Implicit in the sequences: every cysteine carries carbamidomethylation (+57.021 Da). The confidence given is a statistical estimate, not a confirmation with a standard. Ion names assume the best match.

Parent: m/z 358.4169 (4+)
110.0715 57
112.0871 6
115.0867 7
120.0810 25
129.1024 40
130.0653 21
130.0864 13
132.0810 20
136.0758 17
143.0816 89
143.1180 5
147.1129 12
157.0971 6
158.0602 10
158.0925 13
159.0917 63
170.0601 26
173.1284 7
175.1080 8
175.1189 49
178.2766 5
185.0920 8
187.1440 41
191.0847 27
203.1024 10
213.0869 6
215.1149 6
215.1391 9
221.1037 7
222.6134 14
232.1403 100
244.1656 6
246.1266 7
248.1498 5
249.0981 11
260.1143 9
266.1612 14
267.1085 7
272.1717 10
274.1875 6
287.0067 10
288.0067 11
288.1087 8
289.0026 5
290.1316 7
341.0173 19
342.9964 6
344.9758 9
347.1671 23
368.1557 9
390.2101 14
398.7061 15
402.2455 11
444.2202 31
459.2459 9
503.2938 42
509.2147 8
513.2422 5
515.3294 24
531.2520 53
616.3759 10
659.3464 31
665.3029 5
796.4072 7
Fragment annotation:
175.1189	y1
232.1403	y2
347.1671	y3
444.2202	y4
222.6134	y4++
531.2520	y5
659.3464	y6
796.4072	y7
398.7061	y7++
158.0925	y1-NH3
215.1149	y2-NH3
513.2422	y5-H2O
191.0847	a2
157.0971	int. SP-CO
185.0920	int. SP
213.0869	int. PD
249.0981	int. EH-H2O
266.1612	int. HK
267.1085	int. EH
368.1557	int. TEH
110.0715	imm(H)
112.0871	imm(R-NH3)
159.0917	imm(W)
Top hit: SMWTEHKSPDGR (prob. 99%)
PTMs: none
Explained intensity: 48%
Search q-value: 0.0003
From protein: Pre-mRNA-processing factor 40 homolog A (Prpf40a, Q9R1C7)
Residues: 144-155

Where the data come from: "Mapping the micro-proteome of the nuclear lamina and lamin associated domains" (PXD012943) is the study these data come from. Taxonomy: Mus musculus. The sample was digested using trypsin. The peptide ions were fragmented by HCD; the mass spectrometer was LTQ Orbitrap.